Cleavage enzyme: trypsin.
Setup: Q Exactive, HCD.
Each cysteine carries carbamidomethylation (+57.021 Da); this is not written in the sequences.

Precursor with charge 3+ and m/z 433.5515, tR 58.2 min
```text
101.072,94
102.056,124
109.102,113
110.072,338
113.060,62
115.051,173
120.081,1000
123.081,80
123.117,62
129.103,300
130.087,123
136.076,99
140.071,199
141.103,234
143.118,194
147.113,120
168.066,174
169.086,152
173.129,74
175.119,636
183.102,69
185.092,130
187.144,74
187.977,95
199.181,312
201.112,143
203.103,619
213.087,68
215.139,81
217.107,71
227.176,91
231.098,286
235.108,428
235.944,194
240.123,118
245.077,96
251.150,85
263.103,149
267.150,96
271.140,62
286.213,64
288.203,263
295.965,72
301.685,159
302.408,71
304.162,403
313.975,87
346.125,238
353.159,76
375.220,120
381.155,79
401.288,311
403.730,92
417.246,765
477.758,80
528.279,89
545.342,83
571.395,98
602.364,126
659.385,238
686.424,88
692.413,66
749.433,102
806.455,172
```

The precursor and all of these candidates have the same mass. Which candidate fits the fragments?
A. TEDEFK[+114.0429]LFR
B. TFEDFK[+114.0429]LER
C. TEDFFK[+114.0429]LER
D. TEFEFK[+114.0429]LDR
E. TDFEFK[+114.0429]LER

Candidate C: TEDFFK[+114.0429]LER. Matches (b and y ions) = 3 for A, 6 for B, 8 for C, 2 for D and 6 for E.

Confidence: confident
Identified fragments:
  102.056 imm E
  120.081 imm F
  175.119 y1
  203.103 a2
  213.087 b2-H2O
  231.098 b2
  304.162 y2
  346.125 b3
  403.730 y5++
  417.246 y3
  659.385 y4
  806.455 y5